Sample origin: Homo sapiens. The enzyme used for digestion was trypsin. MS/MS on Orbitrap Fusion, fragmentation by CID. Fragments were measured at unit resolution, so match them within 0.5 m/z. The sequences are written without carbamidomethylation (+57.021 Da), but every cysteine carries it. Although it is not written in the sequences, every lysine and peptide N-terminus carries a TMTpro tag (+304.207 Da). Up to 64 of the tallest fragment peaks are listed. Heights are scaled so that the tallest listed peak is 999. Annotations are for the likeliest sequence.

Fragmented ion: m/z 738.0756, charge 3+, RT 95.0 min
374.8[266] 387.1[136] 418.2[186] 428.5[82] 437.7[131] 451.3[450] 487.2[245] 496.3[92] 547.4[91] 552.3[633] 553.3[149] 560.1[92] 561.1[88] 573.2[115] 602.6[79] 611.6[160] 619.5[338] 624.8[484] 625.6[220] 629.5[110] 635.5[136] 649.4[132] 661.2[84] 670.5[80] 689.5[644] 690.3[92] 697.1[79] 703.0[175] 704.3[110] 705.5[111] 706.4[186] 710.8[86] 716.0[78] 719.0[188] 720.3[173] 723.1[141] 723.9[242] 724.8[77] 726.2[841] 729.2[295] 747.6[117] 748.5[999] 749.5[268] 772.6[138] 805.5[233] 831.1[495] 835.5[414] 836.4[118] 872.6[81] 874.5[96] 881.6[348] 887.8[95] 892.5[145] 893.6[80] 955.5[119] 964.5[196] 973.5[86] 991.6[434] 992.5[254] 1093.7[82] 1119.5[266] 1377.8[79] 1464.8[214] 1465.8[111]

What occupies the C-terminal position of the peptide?
It is lysine (K).

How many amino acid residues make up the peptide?
Residues: 16.

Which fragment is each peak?
451.3 y1+
552.3 y2+
748.5 y4+
374.8 y4++
835.5 y5+
964.5 y6+
1093.7 y7+
547.4 y7++
611.6 y8++
661.2 y9++
704.3 y10++
619.5 b4+
805.5 b6+
892.5 b7+
991.6 b8+
496.3 b8++
1119.5 b9+
624.8 b10++
1377.8 b11+
689.5 b11++
1464.8 b12+
831.1 b14++
881.6 b15++
602.6 y8-H2O++
874.5 b7-H2O+
487.2 b8-H2O++
723.9 b12-H2O++
772.6 b13-H2O++
872.6 b15-H2O++
706.4 a5+
553.3 y2+ isotope
749.5 y4+ isotope
836.4 y5+ isotope
893.6 b7+ isotope
992.5 b8+ isotope
1465.8 b12+ isotope

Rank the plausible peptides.
GSAVDASVQEESPVTK - secure, 99%

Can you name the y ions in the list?
y1, y2, y4, y5, y6, y7, y8, y9 and y10.

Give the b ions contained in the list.
b4, b6, b7, b8, b9, b10, b11, b12, b14 and b15.

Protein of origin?
Pericentrin (PCNT, O95613), residues 43 to 58.